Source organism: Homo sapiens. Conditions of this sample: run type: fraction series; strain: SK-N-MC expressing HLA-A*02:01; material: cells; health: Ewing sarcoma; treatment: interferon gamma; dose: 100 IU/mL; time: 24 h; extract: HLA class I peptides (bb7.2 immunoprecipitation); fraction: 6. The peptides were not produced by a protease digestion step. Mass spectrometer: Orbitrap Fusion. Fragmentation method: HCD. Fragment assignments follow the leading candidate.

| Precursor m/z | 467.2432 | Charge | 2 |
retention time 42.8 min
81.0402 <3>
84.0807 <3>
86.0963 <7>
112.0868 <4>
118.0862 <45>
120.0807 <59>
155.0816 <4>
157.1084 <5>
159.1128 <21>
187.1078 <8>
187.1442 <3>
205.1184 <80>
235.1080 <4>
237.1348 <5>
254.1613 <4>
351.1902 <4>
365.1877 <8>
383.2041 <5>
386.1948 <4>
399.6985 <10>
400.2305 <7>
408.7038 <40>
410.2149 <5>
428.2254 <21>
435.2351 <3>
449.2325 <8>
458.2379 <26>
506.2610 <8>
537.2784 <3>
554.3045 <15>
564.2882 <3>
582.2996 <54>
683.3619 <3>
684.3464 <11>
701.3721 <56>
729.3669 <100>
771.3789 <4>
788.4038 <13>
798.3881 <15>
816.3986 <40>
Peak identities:
y1: 118.0862
y2: 205.1184
y5: 506.2610
b2: 254.1613
b4: 428.2254
b6: 582.2996
b7: 729.3669
b7^2: 365.1877
b8: 816.3986
b8^2: 408.7038
y2-H2O: 187.1078
b2-NH3: 237.1348
b4-H2O: 410.2149
b6-H2O: 564.2882
b8-H2O: 798.3881
b8-H2O^2: 399.6985
a4: 400.2305
a6: 554.3045
a7: 701.3721
a8: 788.4038
precursor-H2O^2: 458.2379
int(PG): 155.0816
int(FS): 235.1080
immonium R-NH3: 112.0868
immonium F: 120.0807
Ranked matches:
#1 RPSSPGFSV (almost certain)
Formula: C41H64N12O13 | Mass error: +0.3 ppm | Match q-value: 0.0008 | Protein match: IgG receptor FcRn large subunit p51 (FCGRT, P55899) | Observed mass: 932.472 Da | Order taken from the database: R1-P2, P5-G6